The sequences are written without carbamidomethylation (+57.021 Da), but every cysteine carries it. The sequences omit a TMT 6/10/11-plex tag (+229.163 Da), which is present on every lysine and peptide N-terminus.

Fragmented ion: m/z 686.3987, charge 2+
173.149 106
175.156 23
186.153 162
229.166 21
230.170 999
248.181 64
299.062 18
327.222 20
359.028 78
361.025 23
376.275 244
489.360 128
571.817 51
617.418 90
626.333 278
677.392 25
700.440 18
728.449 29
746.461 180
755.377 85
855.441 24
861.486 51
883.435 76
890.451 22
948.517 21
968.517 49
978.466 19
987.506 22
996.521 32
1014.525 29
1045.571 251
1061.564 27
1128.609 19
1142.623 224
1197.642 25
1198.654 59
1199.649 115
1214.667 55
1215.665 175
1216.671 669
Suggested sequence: PPSDEQLK - 0.99
Modified residues: only the fixed ones | Molecular formula: C55[13C]8H104N12[15N]2O19 | Calculated monoisotopic mass: 1370.7811 Da | Error: +1.3 ppm | Matched intensity: 55% | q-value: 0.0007 | Observed mass: 1370.783 Da | Specificity: one end was not made by the enzyme
Peak labels:
173.149 106 unassigned
175.156 23 unassigned
186.153 162 unassigned
229.166 21 unassigned
230.170 999 whole tag
248.181 64 unassigned
299.062 18 unassigned
327.222 20 b1+
359.028 78 unassigned
361.025 23 unassigned
376.275 244 y1+
489.360 128 y2+
571.817 51 unassigned
617.418 90 y3+
626.333 278 b4+
677.392 25 precursor-H2O++
700.440 18 unassigned
728.449 29 y4-H2O+
746.461 180 y4+
755.377 85 b5+
855.441 24 a6+
861.486 51 y5+
883.435 76 b6+
890.451 22 unassigned
948.517 21 y6+
968.517 49 unassigned
978.466 19 unassigned
987.506 22 unassigned
996.521 32 b7+
1014.525 29 unassigned
1045.571 251 y7+
1061.564 27 unassigned
1128.609 19 unassigned
1142.623 224 unassigned
1197.642 25 unassigned
1198.654 59 unassigned
1199.649 115 unassigned
1214.667 55 unassigned
1215.665 175 unassigned
1216.671 669 unassigned

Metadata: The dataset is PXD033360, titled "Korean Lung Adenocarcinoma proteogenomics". The sample was sourced from Homo sapiens. Enzymatic digestion was performed using trypsin. The measurements used Q Exactive as the mass spectrometer and HCD for fragmentation.